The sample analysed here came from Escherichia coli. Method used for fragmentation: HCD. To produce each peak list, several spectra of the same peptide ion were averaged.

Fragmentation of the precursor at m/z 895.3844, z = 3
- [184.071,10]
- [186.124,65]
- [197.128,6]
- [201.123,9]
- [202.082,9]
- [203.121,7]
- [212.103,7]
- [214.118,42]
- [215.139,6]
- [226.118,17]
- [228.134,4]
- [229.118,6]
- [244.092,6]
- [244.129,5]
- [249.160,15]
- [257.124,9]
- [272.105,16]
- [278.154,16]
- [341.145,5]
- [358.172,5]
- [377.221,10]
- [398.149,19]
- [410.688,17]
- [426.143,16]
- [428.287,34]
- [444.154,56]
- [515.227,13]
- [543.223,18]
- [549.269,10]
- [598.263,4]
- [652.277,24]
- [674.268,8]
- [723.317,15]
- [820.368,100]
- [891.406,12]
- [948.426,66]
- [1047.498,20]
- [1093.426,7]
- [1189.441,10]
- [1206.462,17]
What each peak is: 278.154 [y2 +MK] | 377.221 [y3 +V] | 549.269 [y5 +GD] | 652.277 [y6 +C] | 723.317 [y7 +A] | 820.368 [y8 +P] | 410.688 [y8(2+)] | 891.406 [y9 +A] | 948.426 [y10 +G] | 1047.498 [y11 +V] | 214.118 [b2 +NV] | 358.172 [b4 +GS] | 1206.462 [b11] | 341.145 [b4-NH3] | 1189.441 [b11-NH3] | 186.124 [a2] | 184.071 [int(GSG-H2O)] | 202.082 [int(GSG)] | 226.118 [int(GAP)] | 228.134 [int(VGA)] | 244.092 [int(EN)] | 244.129 [int(VGS)] | 272.105 [int(PAC)] | 444.154 [int(PACGD)] | 543.223 [int(PACGDV)]
Candidate: NVGSFDNNDENVGSGMVGAPACGDVMK, 90%
Modified residues: none; Chemical formula: C108H170N32O42S3; Calculated mass: 2683.1313 Da; Share of listed intensity explained: 78%; From protein: Iron-sulfur cluster assembly scaffold protein IscU (iscU, P0ACD4); Residues: 16-42; Order taken from the database: N1-V2, G3-S4, F5-N11, V12-M16, G23-D24, M26-K27